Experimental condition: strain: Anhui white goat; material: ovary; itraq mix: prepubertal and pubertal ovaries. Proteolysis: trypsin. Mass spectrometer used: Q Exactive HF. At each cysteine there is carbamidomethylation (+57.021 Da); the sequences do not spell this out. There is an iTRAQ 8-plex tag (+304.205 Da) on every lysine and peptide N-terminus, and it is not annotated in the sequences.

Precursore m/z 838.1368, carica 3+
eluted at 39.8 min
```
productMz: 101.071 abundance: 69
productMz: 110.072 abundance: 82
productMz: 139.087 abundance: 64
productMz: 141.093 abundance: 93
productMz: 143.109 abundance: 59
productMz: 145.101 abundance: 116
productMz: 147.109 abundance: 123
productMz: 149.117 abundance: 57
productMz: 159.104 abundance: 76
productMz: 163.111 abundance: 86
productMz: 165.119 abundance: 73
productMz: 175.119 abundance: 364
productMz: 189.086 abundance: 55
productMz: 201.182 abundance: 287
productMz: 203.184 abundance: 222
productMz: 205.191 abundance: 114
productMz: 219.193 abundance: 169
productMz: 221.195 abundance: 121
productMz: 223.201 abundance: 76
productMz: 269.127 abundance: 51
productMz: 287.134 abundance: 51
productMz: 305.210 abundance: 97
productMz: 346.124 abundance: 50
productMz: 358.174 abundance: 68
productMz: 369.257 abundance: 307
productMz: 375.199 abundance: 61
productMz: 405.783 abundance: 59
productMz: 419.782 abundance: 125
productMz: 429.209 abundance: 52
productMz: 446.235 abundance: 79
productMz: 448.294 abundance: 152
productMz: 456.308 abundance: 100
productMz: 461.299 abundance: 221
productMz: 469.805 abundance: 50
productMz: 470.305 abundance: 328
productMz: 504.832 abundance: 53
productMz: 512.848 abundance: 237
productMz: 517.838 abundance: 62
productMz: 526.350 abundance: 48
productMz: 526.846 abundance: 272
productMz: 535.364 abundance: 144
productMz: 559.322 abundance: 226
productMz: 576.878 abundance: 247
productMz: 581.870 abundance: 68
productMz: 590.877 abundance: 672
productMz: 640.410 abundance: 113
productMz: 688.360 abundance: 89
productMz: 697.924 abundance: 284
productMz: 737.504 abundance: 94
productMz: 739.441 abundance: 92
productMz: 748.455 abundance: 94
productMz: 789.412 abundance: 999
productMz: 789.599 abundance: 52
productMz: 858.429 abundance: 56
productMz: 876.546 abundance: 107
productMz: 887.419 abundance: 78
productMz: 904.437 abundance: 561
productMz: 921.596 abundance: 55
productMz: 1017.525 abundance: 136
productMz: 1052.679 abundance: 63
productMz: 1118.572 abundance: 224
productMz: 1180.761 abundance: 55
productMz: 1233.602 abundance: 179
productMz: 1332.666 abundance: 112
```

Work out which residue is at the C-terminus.
It is arginine (R).

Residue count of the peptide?
17 residues long.

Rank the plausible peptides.
KTTLQVDTLN[Deamidated]TELAAER, probability 99%

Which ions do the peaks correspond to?
101.071 -> Q immonium, 175.119 -> y1, 287.134 -> y2-NH3, 305.210 -> tag ion, 346.124 -> int N[Deamidated]TE, 358.174 -> y3-NH3, 369.257 -> b1^2+, 375.199 -> y3, 419.782 -> b2^2+, 429.209 -> y4-NH3, 446.235 -> y4, 461.299 -> b3-H2O^2+, 470.305 -> b3^2+, 517.838 -> b4-H2O^2+, 526.846 -> b4^2+, 559.322 -> y5, 581.870 -> b5-H2O^2+, 590.877 -> b5^2+, 640.410 -> b6^2+, 688.360 -> y6, 697.924 -> b7^2+, 737.504 -> b1, 739.441 -> b8-H2O^2+, 748.455 -> b8^2+, 789.412 -> y7, 887.419 -> y8-NH3, 904.437 -> y8, 921.596 -> b3-H2O, 1017.525 -> y9, 1052.679 -> b4, 1118.572 -> y10, 1180.761 -> b5, 1233.602 -> y11, 1332.666 -> y12

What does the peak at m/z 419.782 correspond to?
It is b2^2+ at m/z 419.782: the first 2 residues (KT), charge 2+.